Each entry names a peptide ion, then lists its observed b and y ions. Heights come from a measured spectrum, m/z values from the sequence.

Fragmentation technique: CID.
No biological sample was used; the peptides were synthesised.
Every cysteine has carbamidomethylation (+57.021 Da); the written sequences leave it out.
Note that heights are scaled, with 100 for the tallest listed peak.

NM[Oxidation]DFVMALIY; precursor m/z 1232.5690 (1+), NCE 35
<pre>
(623.249, 3) = b(5)
(754.290, 4) = b(6)
(825.327, 8) = b(7)
(938.411, 54) = b(8)
(1051.495, 100) = b(9)
</pre>

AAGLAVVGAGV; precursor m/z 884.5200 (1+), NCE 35
<pre>
(313.187, 3) = b(4)
(384.224, 7) = b(5)
(402.235, 10) = y(5)
(483.293, 32) = b(6)
(501.303, 7) = y(6)
(572.340, 4) = y(7)
(582.361, 54) = b(7)
(639.382, 28) = b(8)
(685.424, 2) = y(8)
(710.420, 100) = b(9)
(742.446, 30) = y(9)
(767.441, 52) = b(10)
(813.483, 3) = y(10)
</pre>

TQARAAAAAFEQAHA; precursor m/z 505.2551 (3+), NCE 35
<pre>
(213.608, 7) = y(4)++
(227.114, 7) = y(2)
(230.114, 11) = b(2)
(298.151, 11) = y(3)
(301.151, 4) = b(3)
(335.685, 11) = b(7)++
(351.664, 33) = y(6)++
(371.204, 26) = b(8)++
(387.182, 19) = y(7)++
(406.722, 63) = b(9)++
(422.701, 19) = y(8)++
(426.210, 22) = y(4)
(457.252, 15) = b(4)
(458.220, 19) = y(9)++
(480.257, 70) = b(10)++
(493.738, 100) = y(10)++
(528.289, 7) = b(5)
(529.257, 4) = y(11)++
(544.778, 22) = b(11)++
(555.252, 44) = y(5)
(599.326, 11) = b(6)
(607.307, 37) = y(12)++
(608.807, 19) = b(12)++
(642.826, 19) = y(13)++
(644.326, 30) = b(13)++
(670.363, 15) = b(7)
(702.321, 56) = y(6)
(712.855, 44) = b(14)++
(741.400, 19) = b(8)
(773.358, 15) = y(7)
(812.437, 22) = b(9)
(844.395, 11) = y(8)
</pre>

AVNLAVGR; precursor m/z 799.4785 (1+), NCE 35
<pre>
(232.140, 2) = y(2)
(285.156, 41) = b(3)
(331.209, 12) = y(3)
(398.240, 52) = b(4)
(402.246, 15) = y(4)
(469.277, 100) = b(5)
(515.330, 31) = y(5)
(568.345, 40) = b(6)
(625.367, 11) = b(7)
(629.373, 15) = y(6)
(728.441, 8) = y(7)
</pre>

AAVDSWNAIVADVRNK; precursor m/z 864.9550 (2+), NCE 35
<pre>
(261.156, 1) = y(2)
(357.177, 2) = b(4)
(417.257, 11) = y(3)
(444.209, 3) = b(5)
(493.293, 1) = y(9)++
(516.325, 99) = y(4)
(550.315, 3) = y(10)++
(630.288, 4) = b(6)
(631.352, 32) = y(5)
(643.354, 8) = y(11)++
(686.870, 72) = y(12)++
(702.389, 63) = y(6)
(744.331, 33) = b(7)
(791.902, 2) = b(15)++
(793.918, 25) = y(14)++
(801.458, 100) = y(7)
(815.368, 21) = b(8)
(829.436, 10) = y(15)++
(914.542, 56) = y(8)
(928.452, 22) = b(9)
(985.579, 41) = y(9)
(1027.521, 15) = b(10)
(1098.558, 7) = b(11)
(1099.622, 52) = y(10)
(1213.585, 18) = b(12)
(1285.701, 16) = y(11)
(1312.653, 3) = b(13)
(1372.733, 9) = y(12)
(1468.754, 6) = b(14)
(1487.760, 9) = y(13)
(1582.797, 4) = b(15)
</pre>

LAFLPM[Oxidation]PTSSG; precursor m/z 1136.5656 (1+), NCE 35
<pre>
(445.281, 2) = b(4)
(448.204, 14) = y(5)
(595.239, 1) = y(6)
(689.369, 20) = b(6)
(692.292, 100) = y(7)
(805.376, 77) = y(8)
(887.470, 7) = b(8)
(952.444, 29) = y(9)
(974.502, 11) = b(9)
(1023.482, 3) = y(10)
(1061.534, 13) = b(10)
</pre>

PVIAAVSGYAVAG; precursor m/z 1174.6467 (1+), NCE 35
<pre>
(452.287, 3) = b(5)
(551.355, 7) = b(6)
(638.387, 4) = b(7)
(695.409, 5) = b(8)
(858.472, 28) = b(9)
(865.441, 2) = y(10)
(929.509, 64) = b(10)
(1028.578, 100) = b(11)
(1099.615, 92) = b(12)
</pre>

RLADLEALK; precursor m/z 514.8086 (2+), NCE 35
<pre>
(147.113, 5) = y(1)
(228.632, 3) = b(4)++
(260.197, 14) = y(2)
(270.192, 17) = b(2)
(285.174, 2) = b(5)++
(331.234, 35) = y(3)
(341.230, 6) = b(3)
(349.695, 4) = b(6)++
(380.216, 22) = y(7)++
(385.214, 13) = b(7)++
(436.758, 2) = y(8)++
(441.756, 2) = b(8)++
(456.257, 100) = b(4)
(460.277, 3) = y(4)
(569.341, 9) = b(5)
(573.361, 73) = y(5)
(688.388, 1) = y(6)
(698.383, 63) = b(6)
(759.425, 3) = y(7)
(769.420, 84) = b(7)
(872.509, 6) = y(8)
(882.504, 79) = b(8)
</pre>

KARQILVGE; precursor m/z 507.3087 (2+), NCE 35
<pre>
(148.060, 4) = y(1)
(205.082, 10) = y(2)
(242.653, 2) = b(4)++
(299.195, 2) = b(5)++
(304.150, 9) = y(3)
(356.240, 17) = b(3)
(405.271, 100) = b(7)++
(407.743, 4) = y(7)++
(417.234, 6) = y(4)
(433.782, 37) = b(8)++
(443.261, 17) = y(8)++
(484.299, 11) = b(4)
(530.318, 3) = y(5)
(597.383, 17) = b(5)
(658.377, 3) = y(6)
(710.467, 32) = b(6)
(809.536, 15) = b(7)
(814.478, 3) = y(7)
(866.557, 14) = b(8)
(885.515, 14) = y(8)
</pre>

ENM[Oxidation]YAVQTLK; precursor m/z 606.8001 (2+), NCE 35
<pre>
(244.093, 2) = b(2)
(260.197, 6) = y(2)
(294.689, 2) = y(5)++
(361.245, 26) = y(3)
(391.128, 5) = b(3)
(485.257, 17) = y(8)++
(489.303, 100) = y(4)
(542.279, 7) = y(9)++
(554.192, 5) = b(4)
(588.372, 94) = y(5)
(625.229, 3) = b(5)
(659.409, 59) = y(6)
(724.297, 6) = b(6)
(822.472, 41) = y(7)
(852.356, 3) = b(7)
(953.403, 1) = b(8)
(969.507, 8) = y(8)
(1066.487, 3) = b(9)
</pre>

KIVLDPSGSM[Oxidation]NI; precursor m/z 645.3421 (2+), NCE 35
<pre>
(242.186, 2) = b(2)
(246.145, 4) = y(2)
(341.255, 13) = b(3)
(393.180, 4) = y(3)
(454.339, 41) = b(4)
(480.212, 3) = y(4)
(522.773, 4) = b(10)++
(537.234, 4) = y(5)
(569.366, 100) = b(5)
(579.795, 24) = b(11)++
(624.266, 4) = y(6)
(666.419, 1) = b(6)
(721.319, 99) = y(7)
(753.451, 11) = b(7)
(810.472, 6) = b(8)
(836.345, 46) = y(8)
(897.504, 7) = b(9)
(949.430, 25) = y(9)
(1044.539, 20) = b(10)
(1048.498, 8) = y(10)
(1158.582, 2) = b(11)
</pre>

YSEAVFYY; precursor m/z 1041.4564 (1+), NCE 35
<pre>
(345.145, 4) = y(2)
(380.145, 3) = b(3)
(451.182, 12) = b(4)
(492.213, 6) = y(3)
(550.251, 38) = b(5)
(591.281, 6) = y(4)
(662.318, 6) = y(5)
(697.319, 68) = b(6)
(791.361, 4) = y(6)
(860.383, 100) = b(7)
(878.393, 2) = y(7)
</pre>

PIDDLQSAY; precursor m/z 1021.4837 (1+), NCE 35
<pre>
(326.171, 24) = b(3)
(441.198, 88) = b(4)
(468.209, 5) = y(4)
(554.282, 39) = b(5)
(581.293, 50) = y(5)
(682.341, 100) = b(6)
(769.373, 40) = b(7)
(811.347, 2) = y(7)
(840.410, 94) = b(8)
</pre>